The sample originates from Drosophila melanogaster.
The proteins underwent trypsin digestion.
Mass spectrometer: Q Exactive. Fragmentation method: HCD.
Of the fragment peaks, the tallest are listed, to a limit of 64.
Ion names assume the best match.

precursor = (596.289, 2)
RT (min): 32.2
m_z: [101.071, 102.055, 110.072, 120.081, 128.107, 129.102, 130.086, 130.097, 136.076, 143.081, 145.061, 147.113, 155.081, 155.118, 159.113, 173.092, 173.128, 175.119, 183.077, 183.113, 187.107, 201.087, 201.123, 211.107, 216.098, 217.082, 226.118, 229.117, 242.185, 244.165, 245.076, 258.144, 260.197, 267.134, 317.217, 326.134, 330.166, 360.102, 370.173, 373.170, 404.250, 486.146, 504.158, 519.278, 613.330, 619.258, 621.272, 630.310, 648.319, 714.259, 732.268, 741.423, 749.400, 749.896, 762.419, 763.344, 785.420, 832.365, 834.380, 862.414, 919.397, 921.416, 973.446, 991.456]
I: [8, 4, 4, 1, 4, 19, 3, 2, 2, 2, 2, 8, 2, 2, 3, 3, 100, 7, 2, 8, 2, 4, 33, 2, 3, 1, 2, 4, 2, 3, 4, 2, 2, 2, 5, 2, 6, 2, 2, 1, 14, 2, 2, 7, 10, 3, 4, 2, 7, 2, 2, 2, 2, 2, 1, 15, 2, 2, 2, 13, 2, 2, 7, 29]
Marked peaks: 147.113 is y1 +K, 260.197 is y2 +I, 317.217 is y3 +G, 404.250 is y4 +S, 519.278 is y5 +D, 648.319 is y6 +E, 763.344 is y7 +D, 862.414 is y8 +V, 991.456 is y9 +E, 201.123 is b2 +TV, 330.166 is b3 +E, 129.102 is y1-H2O, 130.086 is y1-NH3, 242.185 is y2-H2O, 630.310 is y6-H2O, 373.170 is y7-H2O++, 973.446 is y9-H2O, 183.113 is b2-H2O, 173.128 is a2, 145.061 is SG internal, 211.107 is VE-H2O internal, 217.082 is DE-CO internal, 229.117 is VE internal, 245.076 is DE internal, 258.144 is SGI internal, 360.102 is DED internal, 102.055 is imm. E
Best hit: TVEVDEDSGIK
Assignment confidence: 99%
Lower-ranked matches: none
Molecular formula: C49H82N12O22 | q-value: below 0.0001 | Protein match: Ubiquilin-like protein (Ubqn, Q9VWD9) | Position in protein: 21-31 | Organism: Drosophila melanogaster | Neutral mass: 1190.563 Da